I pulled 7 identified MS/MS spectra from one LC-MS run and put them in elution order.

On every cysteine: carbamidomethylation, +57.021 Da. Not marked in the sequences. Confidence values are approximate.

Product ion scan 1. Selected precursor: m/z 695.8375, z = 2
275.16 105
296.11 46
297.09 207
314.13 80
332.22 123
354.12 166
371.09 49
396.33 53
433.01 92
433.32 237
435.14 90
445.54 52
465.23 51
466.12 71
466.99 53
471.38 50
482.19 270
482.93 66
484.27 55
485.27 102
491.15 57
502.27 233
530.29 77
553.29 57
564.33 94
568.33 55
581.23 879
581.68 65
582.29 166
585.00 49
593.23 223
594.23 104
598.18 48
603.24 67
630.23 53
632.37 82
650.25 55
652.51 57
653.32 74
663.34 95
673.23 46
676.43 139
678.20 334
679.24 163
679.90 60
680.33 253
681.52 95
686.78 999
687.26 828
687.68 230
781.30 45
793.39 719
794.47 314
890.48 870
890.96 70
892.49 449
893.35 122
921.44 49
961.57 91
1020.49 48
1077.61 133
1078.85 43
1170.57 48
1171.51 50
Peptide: QGQGQVVTCTGAGK (secure)
Mods: only the fixed ones; Measured neutral mass: 1389.660 Da; Residues whose order the peaks leave open: Q1-Q3, V7-T8, A12-K14
Interpreted peaks:
275.16 105 y3
296.11 46 b3-H2O
297.09 207 b3-NH3
314.13 80 b3
332.22 123 y4
354.12 166 b4-NH3
371.09 49 b4
396.33 53 none
433.01 92 none
433.32 237 y5
435.14 90 none
445.54 52 none
465.23 51 none
466.12 71 none
466.99 53 none
471.38 50 a5
482.19 270 b5-NH3
482.93 66 none
484.27 55 none
485.27 102 none
491.15 57 none
502.27 233 none
530.29 77 none
553.29 57 none
564.33 94 none
568.33 55 none
581.23 879 b6-NH3
581.68 65 none
582.29 166 none
585.00 49 none
593.23 223 y6
594.23 104 y6 iso1
598.18 48 b6
603.24 67 none
630.23 53 none
632.37 82 none
650.25 55 none
652.51 57 none
653.32 74 none
663.34 95 none
673.23 46 none
676.43 139 y7-H2O
678.20 334 none
679.24 163 none
679.90 60 none
680.33 253 b7-NH3
681.52 95 b7-NH3 iso1
686.78 999 p-H2O²⁺
687.26 828 none
687.68 230 none
781.30 45 none
793.39 719 y8
794.47 314 y8 iso1
890.48 870 none
890.96 70 none
892.49 449 y9
893.35 122 y9 iso1
921.44 49 none
961.57 91 none
1020.49 48 y10
1077.61 133 y11
1078.85 43 none
1170.57 48 b12-NH3
1171.51 50 none

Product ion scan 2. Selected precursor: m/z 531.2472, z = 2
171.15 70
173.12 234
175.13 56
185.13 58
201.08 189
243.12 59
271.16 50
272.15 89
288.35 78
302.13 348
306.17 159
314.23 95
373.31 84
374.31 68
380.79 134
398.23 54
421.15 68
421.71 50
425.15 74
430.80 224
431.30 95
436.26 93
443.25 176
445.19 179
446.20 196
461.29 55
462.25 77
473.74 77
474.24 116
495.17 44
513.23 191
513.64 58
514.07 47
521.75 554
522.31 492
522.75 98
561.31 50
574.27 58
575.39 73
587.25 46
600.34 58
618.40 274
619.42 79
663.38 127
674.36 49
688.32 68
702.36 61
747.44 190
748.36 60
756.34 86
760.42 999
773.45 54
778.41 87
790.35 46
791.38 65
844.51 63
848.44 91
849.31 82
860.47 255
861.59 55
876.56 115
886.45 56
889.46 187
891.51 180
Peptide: TAEPELDMR (secure)
Mods: none; Measured neutral mass: 1060.480 Da; Residues whose order the peaks leave open: T1-A2, E5-L6
Interpreted peaks:
171.15 70 none
173.12 234 b2
175.13 56 y1
185.13 58 none
201.08 189 none
243.12 59 none
271.16 50 none
272.15 89 none
288.35 78 none
302.13 348 b3
306.17 159 y2
314.23 95 none
373.31 84 none
374.31 68 none
380.79 134 y6²⁺
398.23 54 none
421.15 68 y3
421.71 50 none
425.15 74 none
430.80 224 none
431.30 95 none
436.26 93 none
443.25 176 none
445.19 179 y7²⁺
446.20 196 none
461.29 55 none
462.25 77 none
473.74 77 none
474.24 116 none
495.17 44 none
513.23 191 none
513.64 58 none
514.07 47 none
521.75 554 p-H2O²⁺
522.31 492 none
522.75 98 none
561.31 50 none
574.27 58 none
575.39 73 none
587.25 46 none
600.34 58 none
618.40 274 none
619.42 79 none
663.38 127 y5
674.36 49 none
688.32 68 none
702.36 61 none
747.44 190 none
748.36 60 none
756.34 86 b7
760.42 999 y6
773.45 54 none
778.41 87 none
790.35 46 none
791.38 65 none
844.51 63 none
848.44 91 none
849.31 82 none
860.47 255 none
861.59 55 none
876.56 115 none
886.45 56 none
889.46 187 y7
891.51 180 none

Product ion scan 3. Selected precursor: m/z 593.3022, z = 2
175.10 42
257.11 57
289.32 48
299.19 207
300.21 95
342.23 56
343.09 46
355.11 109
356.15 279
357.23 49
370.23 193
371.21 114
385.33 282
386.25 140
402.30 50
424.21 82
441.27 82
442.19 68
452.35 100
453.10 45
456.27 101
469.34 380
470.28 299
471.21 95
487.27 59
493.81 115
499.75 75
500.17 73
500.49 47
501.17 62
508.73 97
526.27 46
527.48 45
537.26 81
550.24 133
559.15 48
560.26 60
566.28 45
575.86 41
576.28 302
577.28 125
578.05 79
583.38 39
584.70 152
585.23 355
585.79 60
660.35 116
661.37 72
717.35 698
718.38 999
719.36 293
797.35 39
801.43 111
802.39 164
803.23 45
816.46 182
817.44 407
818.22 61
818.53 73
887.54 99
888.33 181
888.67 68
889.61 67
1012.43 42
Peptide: IGQAVGCDPLR (secure)
Mods: only the fixed ones; Measured neutral mass: 1184.590 Da; Residues whose order the peaks leave open: G2-Q3, C7-D8, P9-L10
Interpreted peaks:
175.10 42 y1
257.11 57 none
289.32 48 none
299.19 207 b3
300.21 95 none
342.23 56 a4
343.09 46 none
355.11 109 none
356.15 279 none
357.23 49 none
370.23 193 b4
371.21 114 none
385.33 282 y3
386.25 140 none
402.30 50 none
424.21 82 none
441.27 82 none
442.19 68 none
452.35 100 b5-NH3
453.10 45 none
456.27 101 none
469.34 380 b5
470.28 299 none
471.21 95 none
487.27 59 none
493.81 115 none
499.75 75 none
500.17 73 none
500.49 47 none
501.17 62 none
508.73 97 none
526.27 46 b6
527.48 45 none
537.26 81 y10²⁺
550.24 133 none
559.15 48 none
560.26 60 none
566.28 45 none
575.86 41 none
576.28 302 none
577.28 125 none
578.05 79 none
583.38 39 none
584.70 152 none
585.23 355 p-NH3²⁺
585.79 60 none
660.35 116 y5
661.37 72 none
717.35 698 y6
718.38 999 none
719.36 293 none
797.35 39 none
801.43 111 b8
802.39 164 none
803.23 45 none
816.46 182 y7
817.44 407 none
818.22 61 none
818.53 73 none
887.54 99 y8
888.33 181 none
888.67 68 none
889.61 67 none
1012.43 42 none

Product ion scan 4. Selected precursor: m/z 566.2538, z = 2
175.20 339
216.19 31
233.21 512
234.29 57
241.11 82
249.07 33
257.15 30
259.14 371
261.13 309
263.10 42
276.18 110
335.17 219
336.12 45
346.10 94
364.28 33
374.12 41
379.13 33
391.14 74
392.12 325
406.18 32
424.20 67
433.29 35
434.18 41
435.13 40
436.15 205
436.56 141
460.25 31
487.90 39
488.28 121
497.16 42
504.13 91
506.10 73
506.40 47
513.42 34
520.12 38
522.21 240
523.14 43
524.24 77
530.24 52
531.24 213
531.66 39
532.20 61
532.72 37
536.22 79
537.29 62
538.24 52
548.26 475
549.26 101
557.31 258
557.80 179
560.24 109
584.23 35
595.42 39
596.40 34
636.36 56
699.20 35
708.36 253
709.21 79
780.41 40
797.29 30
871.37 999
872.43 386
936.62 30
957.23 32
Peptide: FIYCNVCR (secure)
Mods: only the fixed ones; Measured neutral mass: 1130.493 Da; Residues whose order the peaks leave open: F1-I2
Interpreted peaks:
175.20 339 y1
216.19 31 none
233.21 512 a2
234.29 57 none
241.11 82 none
249.07 33 none
257.15 30 none
259.14 371 none
261.13 309 b2
263.10 42 none
276.18 110 none
335.17 219 y2
336.12 45 none
346.10 94 none
364.28 33 none
374.12 41 none
379.13 33 none
391.14 74 none
392.12 325 none
406.18 32 b3-H2O
424.20 67 b3
433.29 35 none
434.18 41 y3
435.13 40 none
436.15 205 y6²⁺
436.56 141 none
460.25 31 none
487.90 39 none
488.28 121 none
497.16 42 none
504.13 91 none
506.10 73 none
506.40 47 none
513.42 34 none
520.12 38 none
522.21 240 none
523.14 43 none
524.24 77 none
530.24 52 y4-H2O
531.24 213 y4-NH3
531.66 39 none
532.20 61 none
532.72 37 none
536.22 79 none
537.29 62 none
538.24 52 none
548.26 475 y4
549.26 101 y4 iso1
557.31 258 p-H2O²⁺
557.80 179 none
560.24 109 none
584.23 35 b4
595.42 39 none
596.40 34 none
636.36 56 none
699.20 35 none
708.36 253 y5
709.21 79 y5 iso1
780.41 40 b6-NH3
797.29 30 b6
871.37 999 y6
872.43 386 y6 iso1
936.62 30 none
957.23 32 none

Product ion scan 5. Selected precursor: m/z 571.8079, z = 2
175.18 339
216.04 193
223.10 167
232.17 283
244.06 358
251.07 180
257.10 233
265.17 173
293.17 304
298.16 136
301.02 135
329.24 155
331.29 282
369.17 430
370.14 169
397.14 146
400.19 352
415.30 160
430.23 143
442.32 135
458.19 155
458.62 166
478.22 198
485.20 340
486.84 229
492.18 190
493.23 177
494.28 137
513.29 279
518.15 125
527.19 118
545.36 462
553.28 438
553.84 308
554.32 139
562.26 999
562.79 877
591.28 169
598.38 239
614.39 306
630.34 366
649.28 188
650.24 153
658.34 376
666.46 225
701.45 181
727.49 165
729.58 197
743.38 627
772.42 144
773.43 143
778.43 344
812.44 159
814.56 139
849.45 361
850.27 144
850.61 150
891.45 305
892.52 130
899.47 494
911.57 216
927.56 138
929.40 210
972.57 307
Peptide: AVDQAIDVVGR (secure)
Mods: none; Measured neutral mass: 1141.601 Da; Residues whose order the peaks leave open: A1-V2, D3-Q4
Interpreted peaks:
175.18 339 y1
216.04 193 none
223.10 167 none
232.17 283 y2
244.06 358 none
251.07 180 none
257.10 233 none
265.17 173 none
293.17 304 none
298.16 136 none
301.02 135 none
329.24 155 none
331.29 282 y3
369.17 430 none
370.14 169 none
397.14 146 b4-NH3
400.19 352 none
415.30 160 none
430.23 143 y4
442.32 135 none
458.19 155 none
458.62 166 none
478.22 198 none
485.20 340 b5
486.84 229 y9²⁺
492.18 190 none
493.23 177 none
494.28 137 none
513.29 279 none
518.15 125 none
527.19 118 none
545.36 462 y5
553.28 438 none
553.84 308 none
554.32 139 none
562.26 999 none
562.79 877 p-H2O²⁺
591.28 169 none
598.38 239 b6
614.39 306 none
630.34 366 none
649.28 188 none
650.24 153 none
658.34 376 y6
666.46 225 none
701.45 181 none
727.49 165 none
729.58 197 y7
743.38 627 none
772.42 144 none
773.43 143 none
778.43 344 none
812.44 159 b8
814.56 139 none
849.45 361 none
850.27 144 none
850.61 150 none
891.45 305 none
892.52 130 none
899.47 494 none
911.57 216 b9
927.56 138 none
929.40 210 none
972.57 307 y9

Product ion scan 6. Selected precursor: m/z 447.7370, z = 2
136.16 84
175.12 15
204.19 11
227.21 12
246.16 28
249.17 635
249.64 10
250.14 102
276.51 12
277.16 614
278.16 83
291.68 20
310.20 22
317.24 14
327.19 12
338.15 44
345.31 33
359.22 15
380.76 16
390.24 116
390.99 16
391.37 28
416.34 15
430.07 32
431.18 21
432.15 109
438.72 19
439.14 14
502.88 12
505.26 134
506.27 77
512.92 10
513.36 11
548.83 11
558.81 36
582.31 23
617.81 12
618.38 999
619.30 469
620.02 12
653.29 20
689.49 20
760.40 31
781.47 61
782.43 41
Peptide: LYIDWGK (secure)
Mods: none; Measured neutral mass: 893.459 Da; Residues whose order the peaks leave open: I3-W5, G6-K7
Interpreted peaks:
136.16 84 immonium Y
175.12 15 none
204.19 11 y2
227.21 12 none
246.16 28 none
249.17 635 a2
249.64 10 none
250.14 102 none
276.51 12 none
277.16 614 b2
278.16 83 none
291.68 20 none
310.20 22 none
317.24 14 none
327.19 12 none
338.15 44 none
345.31 33 none
359.22 15 none
380.76 16 none
390.24 116 y3 or b3
390.99 16 none
391.37 28 none
416.34 15 none
430.07 32 none
431.18 21 none
432.15 109 none
438.72 19 none
439.14 14 none
502.88 12 none
505.26 134 y4 or b4
506.27 77 none
512.92 10 none
513.36 11 none
548.83 11 none
558.81 36 none
582.31 23 none
617.81 12 none
618.38 999 y5
619.30 469 y5 iso1
620.02 12 none
653.29 20 none
689.49 20 none
760.40 31 none
781.47 61 y6
782.43 41 none

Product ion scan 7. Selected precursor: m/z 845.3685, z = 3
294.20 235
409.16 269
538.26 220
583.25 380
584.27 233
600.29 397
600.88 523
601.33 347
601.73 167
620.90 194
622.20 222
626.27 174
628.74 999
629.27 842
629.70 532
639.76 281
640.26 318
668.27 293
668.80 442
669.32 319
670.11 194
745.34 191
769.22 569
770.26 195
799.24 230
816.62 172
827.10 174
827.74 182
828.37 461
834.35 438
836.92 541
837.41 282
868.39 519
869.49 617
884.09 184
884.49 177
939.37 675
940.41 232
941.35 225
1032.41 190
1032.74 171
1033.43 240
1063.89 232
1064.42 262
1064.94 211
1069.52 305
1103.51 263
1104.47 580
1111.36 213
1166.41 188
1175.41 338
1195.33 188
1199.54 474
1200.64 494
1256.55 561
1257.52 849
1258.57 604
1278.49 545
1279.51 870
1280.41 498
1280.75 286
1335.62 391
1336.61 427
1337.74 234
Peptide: M[+15.9949]LEGHYVM[+15.9949]DGIGPYAVCAEDFK (probable)
Mods: oxidation on M1 and oxidation on M8; Measured neutral mass: 2533.084 Da; Residues whose order the peaks leave open: M1-G10, P13-Y14, C17-A18, F21-K22
Interpreted peaks:
294.20 235 y2
409.16 269 y3
538.26 220 y4
583.25 380 b10²⁺
584.27 233 none
600.29 397 y10²⁺
600.88 523 none
601.33 347 none
601.73 167 none
620.90 194 none
622.20 222 none
626.27 174 none
628.74 999 y11²⁺
629.27 842 none
629.70 532 none
639.76 281 none
640.26 318 b11²⁺
668.27 293 b12²⁺
668.80 442 none
669.32 319 none
670.11 194 none
745.34 191 none
769.22 569 y6
770.26 195 y6 iso1
799.24 230 none
816.62 172 none
827.10 174 none
827.74 182 none
828.37 461 b7-H2O
834.35 438 b15²⁺
836.92 541 none
837.41 282 none
868.39 519 y7
869.49 617 none
884.09 184 none
884.49 177 none
939.37 675 y8
940.41 232 y8 iso1
941.35 225 none
1032.41 190 none
1032.74 171 none
1033.43 240 none
1063.89 232 b19²⁺ or y19-H2O²⁺
1064.42 262 none
1064.94 211 none
1069.52 305 none
1103.51 263 none
1104.47 580 none
1111.36 213 none
1166.41 188 none
1175.41 338 none
1195.33 188 none
1199.54 474 y10
1200.64 494 none
1256.55 561 y11
1257.52 849 none
1258.57 604 none
1278.49 545 b11
1279.51 870 none
1280.41 498 none
1280.75 286 none
1335.62 391 b12
1336.61 427 none
1337.74 234 none

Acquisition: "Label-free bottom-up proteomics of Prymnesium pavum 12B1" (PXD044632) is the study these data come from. The sample under study is from Prymnesium parvum. Sample details: strain: 12B1; material: lyophilized cell pellet; extract: tryptic peptides (urea/SDS lysate). The peptides result from digestion with trypsin. Mass spectrometer Orbitrap Fusion, fragmentation CID. Fragment m/z values are accurate only to about 0.5.